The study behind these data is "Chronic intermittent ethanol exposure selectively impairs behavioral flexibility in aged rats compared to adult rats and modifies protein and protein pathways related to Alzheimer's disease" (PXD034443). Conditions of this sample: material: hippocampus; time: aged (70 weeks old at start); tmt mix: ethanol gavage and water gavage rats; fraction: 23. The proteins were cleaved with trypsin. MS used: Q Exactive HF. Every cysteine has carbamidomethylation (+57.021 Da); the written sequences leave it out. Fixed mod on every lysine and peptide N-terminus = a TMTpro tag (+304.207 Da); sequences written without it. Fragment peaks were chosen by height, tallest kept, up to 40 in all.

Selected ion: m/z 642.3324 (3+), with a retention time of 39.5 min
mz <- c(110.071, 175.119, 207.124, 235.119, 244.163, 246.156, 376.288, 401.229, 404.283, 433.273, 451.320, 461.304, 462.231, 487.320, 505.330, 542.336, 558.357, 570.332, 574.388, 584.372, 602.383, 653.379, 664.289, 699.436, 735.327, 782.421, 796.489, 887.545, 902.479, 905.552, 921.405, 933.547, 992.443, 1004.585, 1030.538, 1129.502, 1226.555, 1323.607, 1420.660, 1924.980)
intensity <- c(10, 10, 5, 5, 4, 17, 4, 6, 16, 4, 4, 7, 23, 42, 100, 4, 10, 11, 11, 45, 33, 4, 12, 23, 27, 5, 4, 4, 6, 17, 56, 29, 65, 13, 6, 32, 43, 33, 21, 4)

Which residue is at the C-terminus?
R (arginine).

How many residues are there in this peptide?
15 amino acid residues.

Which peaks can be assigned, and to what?
505.330 (b2) | 992.443 (y9) | 921.405 (y8) | 584.372 (b3-H2O) | 1226.555 (y11) | 487.320 (b2-H2O) | 602.383 (b3) | 1323.607 (y12) | 1129.502 (y10) | 933.547 (b6) | 735.327 (y7) | 699.436 (b4) | 462.231 (y4) | 1420.660 (y13) | 246.156 (y2) | 905.552 (a6) | 404.283 (b1) | 1004.585 (b7) | 664.289 (y6) | 574.388 (a3) | 110.071 (H immonium) | 175.119 (y1) | 235.119 (internal PH) | 207.124 (internal PH-CO) | 796.489 (b5) | 376.288 (a1) | 1924.980 (precursor)

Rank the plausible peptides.
#1 VTPPPHAWASDSEAR [99%]
Apparently also in the isolation window: QHAFNQLESDK/3 at m/z 642.35, with 451.320 (y1) | 570.332 (b2) | 653.379 (y3) | 782.421 (y4) | 902.479 (b5) | 1030.538 (b6)